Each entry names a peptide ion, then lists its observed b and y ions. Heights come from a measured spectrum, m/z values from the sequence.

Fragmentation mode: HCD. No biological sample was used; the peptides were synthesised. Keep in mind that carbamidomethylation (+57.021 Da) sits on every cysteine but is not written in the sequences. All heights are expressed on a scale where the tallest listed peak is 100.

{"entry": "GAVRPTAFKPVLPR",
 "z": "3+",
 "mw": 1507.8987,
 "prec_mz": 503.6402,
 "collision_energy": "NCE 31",
 "peaks": [[175.119, 2, "y1"], [228.134, 1, "b3"], [272.172, 4, "y2"], [291.192, 35, "y5²⁺"], [327.190, 1, "b7²⁺"], [355.240, 3, "y6²⁺"], [384.235, 5, "b4"], [385.256, 13, "y3"], [400.724, 1, "b8²⁺"], [428.774, 1, "y7²⁺"], [464.772, 1, "b9²⁺"], [484.324, 12, "y4"], [513.298, 3, "b10²⁺"], [562.832, 1, "b11²⁺"], [563.343, 1, "y10²⁺"], [581.377, 100, "y5"], [619.374, 1, "b12²⁺"], [641.393, 1, "y11²⁺"], [653.373, 19, "b7"], [690.927, 1, "y12²⁺"], [709.472, 4, "y6"], [800.441, 47, "b8"], [856.540, 1, "y7"], [928.536, 23, "b9"], [1125.678, 1, "y10"]]}

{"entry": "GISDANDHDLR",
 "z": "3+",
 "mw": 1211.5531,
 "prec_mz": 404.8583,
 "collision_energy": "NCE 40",
 "peaks": [[171.113, 15, "b2"], [175.119, 66, "y1"], [270.648, 12, "y4²⁺"], [288.203, 100, "y2"], [328.162, 4, "y5²⁺"], [385.183, 7, "y6²⁺"], [403.230, 20, "y3"], [420.702, 6, "y7²⁺"], [478.215, 3, "y8²⁺"], [540.289, 32, "y4"], [655.316, 14, "y5"], [769.359, 15, "y6"], [840.396, 9, "y7"]]}

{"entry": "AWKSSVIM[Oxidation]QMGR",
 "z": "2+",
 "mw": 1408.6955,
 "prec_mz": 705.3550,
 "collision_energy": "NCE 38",
 "peaks": [[175.119, 100, "y1"], [258.124, 43, "b2"], [473.251, 38, "b4"], [576.797, 24, "y10²⁺"], [638.275, 25, "y5"], [751.359, 29, "y6"], [850.427, 25, "y7"], [937.459, 33, "y8"], [1024.491, 74, "y9"]]}

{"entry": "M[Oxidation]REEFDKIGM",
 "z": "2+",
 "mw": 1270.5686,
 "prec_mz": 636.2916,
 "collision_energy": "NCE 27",
 "peaks": [[150.058, 8, "y1"], [207.080, 8, "y2"], [304.144, 4, "b2"], [320.164, 17, "y3"], [448.259, 9, "y4"], [476.713, 20, "b7²⁺"], [533.255, 100, "b8²⁺"], [561.766, 40, "b9²⁺"], [563.286, 4, "y5"], [709.297, 26, "b5"], [824.324, 82, "b6"], [952.419, 64, "b7"], [1122.525, 3, "b9"]]}

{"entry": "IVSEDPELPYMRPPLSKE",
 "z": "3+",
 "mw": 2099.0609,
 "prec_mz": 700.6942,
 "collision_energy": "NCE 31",
 "peaks": [[148.060, 26, "y1"], [213.160, 90, "b2"], [276.155, 11, "y2"], [300.192, 13, "b3"], [363.187, 11, "y3"], [429.234, 2, "b4"], [544.261, 8, "b5"], [560.795, 1, "y9²⁺"], [573.324, 2, "y5"], [609.321, 30, "y10²⁺"], [665.863, 20, "y11²⁺"], [670.377, 20, "y6"], [730.384, 4, "y12²⁺"], [770.357, 6, "b7"], [778.911, 86, "y13²⁺"], [826.478, 8, "y7"], [836.424, 13, "y14²⁺"], [883.441, 2, "b8"], [900.945, 4, "y15²⁺"], [944.461, 47, "y16²⁺"], [957.519, 6, "y8"], [993.996, 6, "y17²⁺"], [1120.582, 7, "y9"], [1217.635, 100, "y10"], [1330.719, 9, "y11"], [1459.761, 2, "y12"], [1556.814, 4, "y13"]]}

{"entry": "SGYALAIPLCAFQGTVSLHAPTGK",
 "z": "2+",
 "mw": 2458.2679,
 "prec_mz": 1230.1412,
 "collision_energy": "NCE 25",
 "peaks": [[308.124, 2, "b3"], [379.161, 6, "b4"], [402.235, 18, "y4"], [473.272, 8, "y5"], [492.245, 11, "b5"], [563.282, 70, "b6"], [610.331, 5, "y6"], [676.366, 51, "b7"], [810.447, 6, "y8"], [892.462, 32, "y17²⁺"], [949.004, 14, "y18²⁺"], [984.522, 9, "y19²⁺"], [1041.064, 4, "y20²⁺"], [1067.584, 6, "y11"], [1076.583, 1, "y21²⁺"], [1117.571, 2, "b11"], [1158.115, 2, "y22²⁺"], [1342.711, 2, "y13"], [1392.698, 2, "b13"], [1413.749, 4, "y14"], [1783.916, 100, "y17"], [1897.000, 5, "y18"], [1968.037, 4, "y19"]]}

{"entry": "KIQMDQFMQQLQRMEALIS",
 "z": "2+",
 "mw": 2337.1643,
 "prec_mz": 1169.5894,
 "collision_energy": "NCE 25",
 "peaks": [[370.245, 1, "b3"], [501.285, 1, "b4"], [616.312, 9, "b5"], [663.338, 1, "y6"], [744.371, 1, "b6"], [819.439, 3, "y7"], [838.424, 2, "b13²⁺"], [891.439, 2, "b7"], [903.944, 4, "b14²⁺"], [947.498, 2, "y8"], [968.466, 15, "b15²⁺"], [1003.984, 16, "b16²⁺"], [1022.480, 2, "b8"], [1049.000, 1, "y17²⁺"], [1060.526, 48, "b17²⁺"], [1105.542, 1, "y18²⁺"], [1117.068, 100, "b18²⁺"], [1150.538, 1, "b9"], [1188.641, 1, "y10"], [1316.699, 1, "y11"], [1391.681, 1, "b11"]]}

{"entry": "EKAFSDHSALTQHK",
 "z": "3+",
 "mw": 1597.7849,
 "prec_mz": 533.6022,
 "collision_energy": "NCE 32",
 "peaks": [[147.113, 14, "y1"], [258.145, 4, "b2"], [284.172, 16, "y2"], [313.685, 2, "y5²⁺"], [329.182, 8, "b3"], [392.719, 5, "y7²⁺"], [408.188, 6, "b7²⁺"], [412.230, 3, "y3"], [451.704, 3, "b8²⁺"], [461.249, 19, "y8²⁺"], [487.222, 2, "b9²⁺"], [513.278, 15, "y4"], [518.762, 6, "y9²⁺"], [543.764, 1, "b10²⁺"], [562.278, 30, "y10²⁺"], [563.282, 4, "b5"], [594.288, 2, "b11²⁺"], [626.362, 15, "y5"], [635.812, 34, "y11²⁺"], [658.318, 2, "b12²⁺"], [671.331, 100, "y12²⁺"], [678.309, 5, "b6"], [697.399, 20, "y6"], [726.847, 7, "b13²⁺"], [735.378, 3, "y13²⁺"], [784.431, 22, "y7"], [815.368, 1, "b7"], [921.490, 2, "y8"], [1036.517, 1, "y9"], [1123.549, 2, "y10"], [1315.628, 1, "b12"]]}

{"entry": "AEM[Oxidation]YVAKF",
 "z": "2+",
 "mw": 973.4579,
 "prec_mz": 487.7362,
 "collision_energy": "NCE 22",
 "peaks": [[166.086, 100, "y1"], [201.087, 46, "b2"], [294.181, 25, "y2"], [348.122, 22, "b3"], [365.218, 30, "y3"], [387.696, 41, "y6²⁺"], [405.197, 13, "b7²⁺"], [452.218, 14, "y7²⁺"], [464.287, 17, "y4"], [511.186, 14, "b4"], [610.254, 29, "b5"], [627.350, 40, "y5"], [681.291, 35, "b6"], [774.385, 73, "y6"], [809.386, 68, "b7"], [903.428, 4, "y7"]]}